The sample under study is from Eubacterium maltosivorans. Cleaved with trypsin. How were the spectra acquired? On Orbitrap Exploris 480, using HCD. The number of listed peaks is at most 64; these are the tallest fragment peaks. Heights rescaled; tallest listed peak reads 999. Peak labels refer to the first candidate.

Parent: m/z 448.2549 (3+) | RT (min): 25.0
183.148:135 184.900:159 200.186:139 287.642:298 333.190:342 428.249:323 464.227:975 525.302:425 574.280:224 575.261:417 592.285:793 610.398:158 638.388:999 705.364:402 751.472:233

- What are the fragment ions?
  {"y3": 333.190, "y4": 464.227, "y5": 592.285, "y6": 705.364, "b4": 428.249, "b5": 525.302, "b6": 638.388, "b7": 751.472, "y5-H2O": 574.280, "y5-NH3": 575.261, "y5-H2O++": 287.642}

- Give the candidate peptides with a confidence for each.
  KGLEPILQMTGR
Confidence in the match: firm
Other possibilities: none found

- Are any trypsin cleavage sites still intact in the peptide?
  Yes: after K1 (1 in all).

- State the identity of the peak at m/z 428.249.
  Ion b4 is the peak at m/z 428.249: the first 4 residues (KGLE), charge 1+.